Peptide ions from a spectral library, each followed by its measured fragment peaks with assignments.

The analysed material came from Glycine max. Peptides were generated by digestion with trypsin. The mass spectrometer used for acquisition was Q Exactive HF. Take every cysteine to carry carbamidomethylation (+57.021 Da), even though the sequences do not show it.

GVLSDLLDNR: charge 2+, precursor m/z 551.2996
```
84.045 3;
84.081 6;
86.097 100 <immonium L/I>;
87.056 2 <immonium N>;
102.056 2;
110.072 4;
120.081 9;
129.102 40 <a2>;
130.086 2;
136.076 3;
141.066 2;
143.118 2;
147.113 5;
157.097 17 <b2>;
157.134 6;
159.077 2;
159.113 16;
173.128 5 <int(LS-28)>;
175.119 9 <y1>;
183.113 2 <int(LS-18)>;
185.129 5;
185.165 2;
187.108 4;
199.180 4;
201.123 10 <int(LS)>;
225.043 2;
225.160 3;
239.095 5;
244.165 3;
270.180 4 <b3>;
272.136 3 <y2-17>;
289.162 26 <y2>;
298.140 3 <int(LSD-18)>;
316.150 5 <int(LSD)>;
404.189 5 <y3>;
517.271 8 <y4>;
630.357 13 <y5>;
745.383 13 <y6>;
832.415 26 <y7>;
945.499 9 <y8>
```
P(correct): 99%

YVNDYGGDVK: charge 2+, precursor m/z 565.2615
```
84.081 4 <immonium K-17>;
86.097 3;
87.056 2 <immonium N>;
91.055 3;
119.049 3;
120.081 15;
129.102 8 <y1-18>;
130.086 3 <y1-17>;
131.082 2;
136.076 100 <immonium Y>;
147.113 9 <y1>;
159.113 4;
175.119 4;
177.102 3;
187.107 3;
190.122 2;
193.097 2;
228.170 2 <y2-18>;
230.077 7 <int(ND)>;
235.144 59 <a2>;
246.181 15 <y2>;
263.139 9 <b2>;
301.150 2;
329.145 3 <int(VND)>;
361.206 2 <y3>;
393.140 10 <int(NDY)>;
418.228 3 <y4>;
475.250 10 <y5>;
524.246 2;
622.211 4;
638.313 12 <y6>;
654.285 2;
658.348 2;
753.341 5 <y7>;
850.355 3 <y8-17>;
855.382 6;
867.383 15 <y8>;
941.392 2;
966.440 4;
1028.420 3
```
P(correct): 99%

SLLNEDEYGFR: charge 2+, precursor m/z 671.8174
```
101.071 42;
110.072 12;
120.081 24 <immonium F>;
129.102 16;
136.076 100 <immonium Y>;
143.118 12;
147.113 9;
159.092 13;
171.113 16;
173.128 97 <a2>;
175.119 24 <y1>;
183.113 12 <b2-18>;
200.102 12;
200.139 18 <int(LN-28)>;
201.123 49 <b2>;
207.113 43;
223.108 25;
228.134 15 <int(LN)>;
235.107 20;
244.093 13 <int(NE)>;
283.144 16;
299.171 40;
379.208 19 <y3>;
407.155 13;
532.284 11;
542.272 15 <y4>;
662.398 8;
718.362 27;
749.430 11;
786.340 13 <y6>;
833.388 27;
836.461 32;
915.384 15 <y7>;
935.527 13;
946.472 38;
1012.399 8 <y8-17>;
1029.424 31 <y8>;
1045.540 16;
1107.577 17;
1142.509 18 <y9>
```
P(correct): 99%